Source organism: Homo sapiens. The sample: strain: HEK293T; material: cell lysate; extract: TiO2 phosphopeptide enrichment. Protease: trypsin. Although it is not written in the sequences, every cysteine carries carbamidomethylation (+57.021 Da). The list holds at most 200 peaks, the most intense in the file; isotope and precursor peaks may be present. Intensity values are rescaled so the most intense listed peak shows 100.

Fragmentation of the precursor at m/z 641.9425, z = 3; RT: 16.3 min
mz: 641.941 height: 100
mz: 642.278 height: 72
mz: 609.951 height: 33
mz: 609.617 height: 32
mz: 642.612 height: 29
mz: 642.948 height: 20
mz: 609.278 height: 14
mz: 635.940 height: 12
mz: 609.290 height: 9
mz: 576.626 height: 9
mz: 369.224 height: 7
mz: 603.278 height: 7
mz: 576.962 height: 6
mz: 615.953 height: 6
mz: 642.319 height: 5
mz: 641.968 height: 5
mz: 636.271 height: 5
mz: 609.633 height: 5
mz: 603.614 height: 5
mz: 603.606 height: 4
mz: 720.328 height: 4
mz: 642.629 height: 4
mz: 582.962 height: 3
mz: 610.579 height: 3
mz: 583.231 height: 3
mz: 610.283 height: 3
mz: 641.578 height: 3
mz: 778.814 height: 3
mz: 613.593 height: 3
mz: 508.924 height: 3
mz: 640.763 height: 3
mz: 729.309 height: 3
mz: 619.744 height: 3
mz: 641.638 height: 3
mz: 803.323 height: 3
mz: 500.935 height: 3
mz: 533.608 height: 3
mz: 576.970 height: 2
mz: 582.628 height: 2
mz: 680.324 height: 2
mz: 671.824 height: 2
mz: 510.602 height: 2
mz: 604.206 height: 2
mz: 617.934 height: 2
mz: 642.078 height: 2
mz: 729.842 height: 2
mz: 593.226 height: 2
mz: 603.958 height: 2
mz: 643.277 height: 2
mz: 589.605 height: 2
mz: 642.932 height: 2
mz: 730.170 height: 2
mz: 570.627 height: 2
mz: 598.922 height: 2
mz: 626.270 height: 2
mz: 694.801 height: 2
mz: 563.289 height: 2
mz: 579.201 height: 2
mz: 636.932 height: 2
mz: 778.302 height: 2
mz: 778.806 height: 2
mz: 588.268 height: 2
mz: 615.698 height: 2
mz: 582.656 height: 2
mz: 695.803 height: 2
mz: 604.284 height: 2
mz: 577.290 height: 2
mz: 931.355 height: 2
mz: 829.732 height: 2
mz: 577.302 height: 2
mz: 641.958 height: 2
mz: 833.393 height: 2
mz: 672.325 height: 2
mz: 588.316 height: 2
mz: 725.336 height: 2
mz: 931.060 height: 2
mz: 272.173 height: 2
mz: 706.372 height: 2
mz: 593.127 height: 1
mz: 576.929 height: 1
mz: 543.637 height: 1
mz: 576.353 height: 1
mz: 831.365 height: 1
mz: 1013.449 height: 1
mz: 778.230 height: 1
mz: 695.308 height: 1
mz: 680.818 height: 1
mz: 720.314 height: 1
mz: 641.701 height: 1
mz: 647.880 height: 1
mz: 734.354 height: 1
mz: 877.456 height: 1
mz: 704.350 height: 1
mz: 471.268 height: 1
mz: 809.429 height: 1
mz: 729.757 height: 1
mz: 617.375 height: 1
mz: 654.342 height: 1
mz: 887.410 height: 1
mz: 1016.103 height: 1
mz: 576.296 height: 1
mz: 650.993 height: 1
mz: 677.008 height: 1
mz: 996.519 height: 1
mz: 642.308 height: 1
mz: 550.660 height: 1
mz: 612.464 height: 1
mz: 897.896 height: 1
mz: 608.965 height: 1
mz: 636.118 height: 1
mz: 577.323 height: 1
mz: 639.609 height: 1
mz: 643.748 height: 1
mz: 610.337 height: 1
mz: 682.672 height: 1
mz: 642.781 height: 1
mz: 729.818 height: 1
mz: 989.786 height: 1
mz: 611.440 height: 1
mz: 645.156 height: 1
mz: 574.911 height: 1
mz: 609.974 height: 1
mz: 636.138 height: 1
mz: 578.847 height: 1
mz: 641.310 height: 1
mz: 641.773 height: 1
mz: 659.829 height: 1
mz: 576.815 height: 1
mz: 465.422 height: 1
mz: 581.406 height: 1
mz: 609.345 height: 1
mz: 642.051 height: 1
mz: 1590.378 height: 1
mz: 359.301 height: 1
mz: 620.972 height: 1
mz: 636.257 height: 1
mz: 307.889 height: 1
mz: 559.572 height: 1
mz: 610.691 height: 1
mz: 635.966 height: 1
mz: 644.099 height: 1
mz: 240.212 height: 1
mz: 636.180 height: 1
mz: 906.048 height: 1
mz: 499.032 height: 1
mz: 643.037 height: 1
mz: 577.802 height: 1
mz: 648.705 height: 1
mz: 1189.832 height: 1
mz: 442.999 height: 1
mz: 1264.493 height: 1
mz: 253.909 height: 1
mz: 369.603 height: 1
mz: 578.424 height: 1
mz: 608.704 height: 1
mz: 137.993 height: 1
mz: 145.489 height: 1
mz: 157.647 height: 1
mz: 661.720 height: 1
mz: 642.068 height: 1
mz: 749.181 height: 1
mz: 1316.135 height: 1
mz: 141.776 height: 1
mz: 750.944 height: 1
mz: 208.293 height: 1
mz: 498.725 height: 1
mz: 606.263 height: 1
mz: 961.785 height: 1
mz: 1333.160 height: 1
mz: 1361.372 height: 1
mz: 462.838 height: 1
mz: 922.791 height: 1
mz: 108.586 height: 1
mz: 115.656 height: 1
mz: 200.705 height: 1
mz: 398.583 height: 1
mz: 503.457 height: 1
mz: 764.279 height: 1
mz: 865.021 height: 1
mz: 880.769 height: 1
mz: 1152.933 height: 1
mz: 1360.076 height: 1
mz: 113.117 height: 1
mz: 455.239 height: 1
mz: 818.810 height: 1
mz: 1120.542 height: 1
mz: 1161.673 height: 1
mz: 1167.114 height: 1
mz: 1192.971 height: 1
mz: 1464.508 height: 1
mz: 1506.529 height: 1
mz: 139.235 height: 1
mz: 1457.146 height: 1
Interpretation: EGDVLRRS(+79.97)EEHS(+79.97)PPR
Conf.: firm
Modified residues: phosphorylation on S8 and phosphorylation on S12 | Calculated mass: 1922.8037 Da | Precursor mass error: +1.0 ppm | Explained intensity: 26% | Cleavages seen: 6 of 14 | Observed mass: 1922.806 Da | Residues whose order the peaks leave open: G2-S8, P14-R15
Fragment assignments:
272.17  y2
369.22  y3
931.36  y7
897.90  y14²⁺
626.27  b10²⁺
694.80  b11²⁺
778.30  b12²⁺
704.35  y6-H3PO4
833.39  y7-H3PO4
809.43  b7-NH3
577.29  b10-H3PO4²⁺
729.31  b12-H3PO4²⁺
609.28  parent-H3PO4³⁺
635.94  parent-H2O³⁺
636.26  parent-NH3³⁺
641.94  parent³⁺
695.31  b11²⁺ iso1
778.81  b12²⁺ iso1